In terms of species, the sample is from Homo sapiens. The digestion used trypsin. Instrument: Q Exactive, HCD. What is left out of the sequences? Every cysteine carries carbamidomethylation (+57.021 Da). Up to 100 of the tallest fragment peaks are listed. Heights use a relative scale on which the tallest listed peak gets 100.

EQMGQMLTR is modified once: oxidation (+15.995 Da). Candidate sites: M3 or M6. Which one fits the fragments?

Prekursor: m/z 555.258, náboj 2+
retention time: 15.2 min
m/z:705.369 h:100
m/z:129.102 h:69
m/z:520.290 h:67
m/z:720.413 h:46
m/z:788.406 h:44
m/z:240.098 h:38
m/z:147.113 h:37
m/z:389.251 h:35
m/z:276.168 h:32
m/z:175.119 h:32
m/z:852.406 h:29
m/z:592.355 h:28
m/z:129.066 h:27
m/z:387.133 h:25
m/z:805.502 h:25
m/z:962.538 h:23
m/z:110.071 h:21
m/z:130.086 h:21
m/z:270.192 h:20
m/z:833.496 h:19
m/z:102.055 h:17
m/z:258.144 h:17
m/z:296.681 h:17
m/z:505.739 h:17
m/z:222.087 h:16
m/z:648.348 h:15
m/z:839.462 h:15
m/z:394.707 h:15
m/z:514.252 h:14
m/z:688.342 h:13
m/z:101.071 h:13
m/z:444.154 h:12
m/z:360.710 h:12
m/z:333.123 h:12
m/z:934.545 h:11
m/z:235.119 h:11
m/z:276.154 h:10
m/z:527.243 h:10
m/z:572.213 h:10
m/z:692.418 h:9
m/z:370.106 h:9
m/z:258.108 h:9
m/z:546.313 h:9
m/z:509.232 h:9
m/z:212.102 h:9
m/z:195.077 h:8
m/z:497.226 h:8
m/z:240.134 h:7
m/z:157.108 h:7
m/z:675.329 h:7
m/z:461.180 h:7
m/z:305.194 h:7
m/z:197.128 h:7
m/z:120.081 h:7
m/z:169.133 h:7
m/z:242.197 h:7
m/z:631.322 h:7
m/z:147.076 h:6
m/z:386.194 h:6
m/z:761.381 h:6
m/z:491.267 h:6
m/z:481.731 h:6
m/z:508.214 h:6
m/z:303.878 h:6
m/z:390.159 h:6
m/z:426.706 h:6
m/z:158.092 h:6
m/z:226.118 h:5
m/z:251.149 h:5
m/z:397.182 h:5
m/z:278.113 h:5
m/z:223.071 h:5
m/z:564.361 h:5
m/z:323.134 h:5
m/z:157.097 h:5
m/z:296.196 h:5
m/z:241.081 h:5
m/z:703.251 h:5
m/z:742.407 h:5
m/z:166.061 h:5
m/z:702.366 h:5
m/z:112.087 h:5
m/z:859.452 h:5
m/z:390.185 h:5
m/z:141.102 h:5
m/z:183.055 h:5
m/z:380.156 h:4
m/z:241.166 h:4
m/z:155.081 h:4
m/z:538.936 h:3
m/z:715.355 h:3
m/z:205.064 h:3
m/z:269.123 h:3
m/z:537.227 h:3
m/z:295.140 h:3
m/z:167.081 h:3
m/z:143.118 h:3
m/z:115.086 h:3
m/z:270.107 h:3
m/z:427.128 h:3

The answer is M3, corresponding to EQM(+15.99)GQMLTR. y4 at 520.290, y5 at 648.348 and y6 at 705.369 can be explained by M3 but not by M6.

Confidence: very strong
What each peak is: 101.071 is imm(Q), 102.055 is a1, 112.087 is imm(R-NH3), 157.108 is y1-H2O, 158.092 is y1-NH3, 175.119 is y1, 240.098 is b2-H2O, 241.081 is b2-NH3, 258.108 is b2, 276.168 is y2, 333.123 is int. QM(+15.99)G, 387.133 is b3-H2O, 389.251 is y3, 394.707 is y7-CH4SO^2, 426.706 is y7^2, 444.154 is b4-H2O, 461.180 is int. QM(+15.99)GQ, 481.731 is y8-H2O^2, 520.290 is y4, 572.213 is b5-H2O, 631.322 is y5-NH3, 648.348 is y5, 688.342 is y6-NH3, 703.251 is b6-H2O, 705.369 is y6, 788.406 is y7-CH4SO, 852.406 is y7